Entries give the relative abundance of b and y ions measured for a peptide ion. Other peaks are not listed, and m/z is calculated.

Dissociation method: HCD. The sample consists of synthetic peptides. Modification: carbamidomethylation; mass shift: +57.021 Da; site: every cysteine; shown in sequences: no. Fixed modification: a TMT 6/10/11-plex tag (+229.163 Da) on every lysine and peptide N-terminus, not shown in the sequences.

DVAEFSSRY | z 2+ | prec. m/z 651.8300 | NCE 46
182.081 5 y1
338.182 4 y2
345.197 84 b1
425.214 3 y3
444.266 51 b2
512.246 4 y4
515.303 67 b3
561.293 2 b8++
644.345 100 b4
659.315 11 y5
788.357 3 y6
791.414 15 b5
859.394 5 y7
878.446 5 b6
958.463 15 y8

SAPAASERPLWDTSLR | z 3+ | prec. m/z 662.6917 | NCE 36
175.119 36 y1
288.203 3 y2
317.202 13 b1
375.235 3 y3
388.239 27 b2
476.283 71 y4
494.267 5 y8++
500.275 36 b8++
556.329 18 b4
572.317 14 y9++
591.310 10 y5
605.343 7 b10++
627.366 20 b5
636.838 1 y10++
698.383 9 b11++
714.398 10 b6
715.873 1 y12++
751.392 1 y13++
755.896 100 b12++
777.389 16 y6
799.918 22 y14++
806.420 11 b13++
835.436 12 y15++
843.441 10 b7
849.936 27 b14++
890.473 6 y7
906.478 14 b15++
987.526 53 y8

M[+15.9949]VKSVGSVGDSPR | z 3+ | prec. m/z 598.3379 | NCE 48
175.119 57 y1
272.172 22 y2
359.204 100 y3
377.206 5 b1
474.231 4 y4
531.252 6 y5
538.831 1 b6++
582.347 3 b7++
630.321 5 y6
659.370 4 y11++
708.904 4 y12++
717.353 4 y7
774.374 11 y8
873.442 11 y9
960.474 8 y10

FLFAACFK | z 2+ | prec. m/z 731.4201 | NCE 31
376.276 37 y1
377.239 100 b1
490.323 89 b2
523.344 31 y2
543.304 1 y7++
637.391 71 b3
683.375 53 y3
708.428 63 b4
754.412 70 y4
779.465 40 b5
825.449 79 y5
939.496 24 b6
972.517 91 y6
1085.602 68 y7

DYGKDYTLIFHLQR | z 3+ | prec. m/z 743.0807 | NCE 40
175.119 100 y1
303.178 9 y2
345.197 35 b1
416.262 9 y3
461.774 4 b4++
508.260 6 b2
519.287 54 b5++
553.320 12 y4
565.282 4 b3
600.819 9 b6++
651.343 32 b7++
700.389 19 y5
707.885 48 b8++
764.427 34 b9++
813.473 13 y6
837.961 16 b10++
860.491 4 y12++
926.557 11 y7
942.022 11 y13++
1027.062 7 b13++
1027.605 15 y8
1037.567 15 b5
1190.668 30 y9
1305.695 7 y10

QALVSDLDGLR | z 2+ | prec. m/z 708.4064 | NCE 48
175.119 81 y1
288.203 4 y2
345.224 100 y3
358.229 54 b1
429.266 45 b2
460.251 3 y4
542.350 24 b3
573.336 11 y5
641.418 7 b4
688.362 1 y6
728.450 2 b5
775.394 1 y7
843.477 8 b6

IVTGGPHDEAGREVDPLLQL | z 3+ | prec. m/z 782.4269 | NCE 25
132.102 15 y1
260.160 100 y2
343.254 67 b1
373.245 27 y3
442.323 24 b2
446.266 27 b7++
503.780 48 b8++
543.370 12 b3
568.301 36 b9++
583.381 24 y5
600.392 12 b4
603.819 21 b10++
657.413 45 b5
710.381 15 b12++
774.902 27 b13++

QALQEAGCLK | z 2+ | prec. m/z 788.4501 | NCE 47
358.229 100 b1
376.276 35 y1
429.266 71 b2
489.360 9 y2
542.350 27 b3
649.390 4 y3
670.409 20 b4
706.412 8 y4
777.449 6 y5
799.451 13 b5
870.488 3 b6
906.492 3 y6
927.510 3 b7

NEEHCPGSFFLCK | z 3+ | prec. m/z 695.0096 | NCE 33
268.657 3 y2++
325.199 2 y3++
344.213 4 b1
370.182 55 b4++
376.276 46 y1
398.733 2 y4++
450.198 69 b5++
473.256 18 b2
498.724 3 b6++
527.235 24 b7++
536.306 100 y2
570.751 21 b8++
592.820 26 y8++
602.298 60 b3
644.285 12 b9++
649.390 72 y3
672.836 5 y9++
717.819 10 b10++
739.357 60 b4
741.365 7 y10++
774.361 2 b11++
796.459 48 y4
899.388 33 b5
943.527 15 y5
1030.559 9 y6
1087.581 7 y7
1140.494 1 b8
1184.634 22 y8

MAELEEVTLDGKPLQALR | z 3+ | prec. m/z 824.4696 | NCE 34
175.119 23 y1
359.240 5 y3
361.211 14 b1
432.248 8 b2
556.361 100 y8++
561.290 20 b3
613.875 6 y9++
670.417 2 y10++
674.374 12 b4
697.436 17 y6
720.940 6 y11++
770.475 8 y12++
803.417 23 b5
834.996 4 y13++
887.987 17 b12++
899.517 3 y14++
932.460 27 b6
956.059 4 y15++
1020.581 2 y16++
1031.528 12 b7
1056.099 6 y17++
1057.084 7 b15++
1092.603 3 b16++
1111.715 10 y8
1132.576 7 b8
1149.145 7 b17++
1226.742 4 y9
1245.660 3 b9
1360.687 30 b10

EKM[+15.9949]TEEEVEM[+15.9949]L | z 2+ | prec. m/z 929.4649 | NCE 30
279.137 20 y2
359.213 6 b1
408.180 9 y3
507.248 3 y4
547.302 8 b5++
611.823 14 b6++
676.344 66 b7++
716.471 3 b2
725.879 53 b8++
790.400 100 b9++
863.918 32 b10++
1093.596 2 b5
1222.639 3 b6
1351.682 9 b7
1450.750 7 b8
1579.793 4 b9